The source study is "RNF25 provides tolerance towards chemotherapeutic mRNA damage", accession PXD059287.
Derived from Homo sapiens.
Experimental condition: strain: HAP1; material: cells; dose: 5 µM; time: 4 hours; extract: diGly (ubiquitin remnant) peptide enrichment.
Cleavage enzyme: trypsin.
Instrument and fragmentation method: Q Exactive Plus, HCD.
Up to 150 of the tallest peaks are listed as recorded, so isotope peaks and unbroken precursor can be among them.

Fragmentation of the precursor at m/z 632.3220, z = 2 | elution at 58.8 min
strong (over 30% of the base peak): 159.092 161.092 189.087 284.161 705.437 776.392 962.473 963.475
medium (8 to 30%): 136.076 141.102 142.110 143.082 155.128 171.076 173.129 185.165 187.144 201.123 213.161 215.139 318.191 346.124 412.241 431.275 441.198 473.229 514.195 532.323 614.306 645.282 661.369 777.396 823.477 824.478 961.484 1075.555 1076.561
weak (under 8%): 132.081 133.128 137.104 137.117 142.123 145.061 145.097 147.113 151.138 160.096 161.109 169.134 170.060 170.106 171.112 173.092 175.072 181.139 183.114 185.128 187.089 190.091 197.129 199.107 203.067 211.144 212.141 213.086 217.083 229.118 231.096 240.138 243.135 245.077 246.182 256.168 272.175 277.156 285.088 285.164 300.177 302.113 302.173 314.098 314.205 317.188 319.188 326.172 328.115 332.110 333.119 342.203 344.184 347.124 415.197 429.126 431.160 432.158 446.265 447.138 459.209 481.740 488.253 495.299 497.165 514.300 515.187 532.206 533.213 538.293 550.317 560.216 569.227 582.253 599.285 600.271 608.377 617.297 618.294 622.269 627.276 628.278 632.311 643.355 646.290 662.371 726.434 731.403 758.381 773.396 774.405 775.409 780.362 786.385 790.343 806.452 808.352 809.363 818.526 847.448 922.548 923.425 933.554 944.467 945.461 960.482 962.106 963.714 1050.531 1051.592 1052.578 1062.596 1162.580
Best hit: TSIWDETLYK[Label:13C(6)15N(2)]
Certainty: 99%
Modifications: a heavy SILAC label on K10 | Mass error: +1.6 ppm | Bond coverage: 9 of 9 | Residues the ladder does not order: none
Fragment matches: 962.473 y7; 776.392 y6; 161.092 a2; 189.087 b2; 963.475 y7 isotope; 159.092 Imm-W; 284.161 b3-H2O; 187.144 int(TL-CO); 318.191 y2; 1075.555 y8; 173.129 int(SI-CO); 661.369 y5; 155.128 y1; 201.123 int(SI); 171.076 b2-H2O; 532.323 y4; 777.396 y6 isotope; 431.275 y3; 136.076 Imm-Y; 346.124 int(DET); 473.229 y7-NH3++; 215.139 int(TL); 1076.561 y8 isotope; 302.113 int(WD); 532.206 int(WDET); 431.160 int(WDE); 459.209 int(DETL); 137.117 y1-H2O; 1162.580 y9; 245.077 int(DE); 326.172 int(ETL-H2O); 285.164 b3-H2O isotope; 302.173 b3; 328.115 int(DET-H2O); 662.371 y5 isotope; 944.467 y7-H2O; 190.091 b2 isotope; 643.355 y5-H2O; 758.381 y6-H2O; 183.114 int(SI-H2O); 415.197 int(IWD); 344.184 int(ETL); 197.129 int(TL-H2O); 488.253 b4; 481.740 y7++; 231.096 int(ET); 160.096 Imm-W isotope; 347.124 int(DET) isotope; 533.213 int(WDET) isotope; 217.083 int(DE-CO); 277.156 int(LY); 213.086 int(ET-H2O)